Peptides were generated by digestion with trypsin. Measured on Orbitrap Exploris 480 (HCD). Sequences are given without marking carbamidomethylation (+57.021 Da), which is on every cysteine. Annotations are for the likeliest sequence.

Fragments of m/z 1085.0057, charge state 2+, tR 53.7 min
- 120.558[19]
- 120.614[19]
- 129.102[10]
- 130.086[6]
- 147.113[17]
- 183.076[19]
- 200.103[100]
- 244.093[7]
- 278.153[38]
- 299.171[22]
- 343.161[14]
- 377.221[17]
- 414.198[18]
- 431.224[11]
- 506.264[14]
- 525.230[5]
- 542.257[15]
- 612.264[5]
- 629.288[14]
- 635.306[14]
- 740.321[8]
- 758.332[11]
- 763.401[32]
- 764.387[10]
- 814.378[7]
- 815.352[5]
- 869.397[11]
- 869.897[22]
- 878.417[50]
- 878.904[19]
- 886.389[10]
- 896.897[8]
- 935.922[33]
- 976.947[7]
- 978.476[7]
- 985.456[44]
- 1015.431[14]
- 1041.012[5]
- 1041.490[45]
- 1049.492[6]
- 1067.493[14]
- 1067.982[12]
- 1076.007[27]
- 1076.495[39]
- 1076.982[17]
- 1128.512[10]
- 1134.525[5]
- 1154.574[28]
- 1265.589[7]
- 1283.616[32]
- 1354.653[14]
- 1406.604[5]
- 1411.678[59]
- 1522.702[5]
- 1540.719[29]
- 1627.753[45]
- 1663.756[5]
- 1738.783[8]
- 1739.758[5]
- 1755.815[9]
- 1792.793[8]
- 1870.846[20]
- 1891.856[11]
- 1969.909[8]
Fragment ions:
m/z 147.113: y1 +K
m/z 278.153: y2 +M
m/z 377.221: y3 +V
m/z 506.264: y4 +E
m/z 635.306: y5 +E
m/z 763.401: y6 +K
m/z 1041.490: y8 +YD
m/z 1154.574: y9 +I
m/z 1283.616: y10 +E
m/z 1354.653: y11 +A
m/z 1411.678: y12 +G
m/z 1540.719: y13 +E
m/z 1627.753: y14 +S
m/z 814.378: y14^2
m/z 1755.815: y15 +Q
m/z 1870.846: y16 +D
m/z 935.922: y16^2
m/z 1969.909: y17 +V
m/z 985.456: y17^2
m/z 1049.492: y18^2 +Q
m/z 200.103: b2 +AQ
m/z 299.171: b3 +V
m/z 414.198: b4 +D
m/z 542.257: b5 +Q
m/z 629.288: b6 +S
m/z 758.332: b7 +E
m/z 815.352: b8 +G
m/z 886.389: b9 +A
m/z 1015.431: b10 +E
m/z 1128.512: b11 +I
m/z 1406.604: b13 +YD
m/z 1663.756: b15 +KE
m/z 1792.793: b16 +E
m/z 896.897: b16^2
m/z 1891.856: b17 +V
m/z 129.102: y1-H2O
m/z 130.086: y1-NH3
m/z 1522.702: y13-H2O
m/z 1738.783: y15-NH3
m/z 869.397: y15-H2O^2
m/z 869.897: y15-NH3^2
m/z 976.947: y17-NH3^2
m/z 183.076: b2-NH3
m/z 525.230: b5-NH3
m/z 612.264: b6-NH3
m/z 740.321: b7-H2O
m/z 1076.007: precursor-H2O^2
m/z 1076.495: precursor-NH3^2
m/z 244.093: internal DQ
m/z 343.161: internal QVD
Candidate: AQVDQSEGAEIYDKEEVMK
Reliability: confident, 99%
Also possible: n/a
Modifications: none | Elemental formula: C91H145N23O36S | Monoisotopic mass: 2167.9943 Da | Explained intensity: 83% | Bonds covered: 17 of 18 | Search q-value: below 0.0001 | Observed mass: 2167.997 Da | Order not shown by the fragments: Y12-D13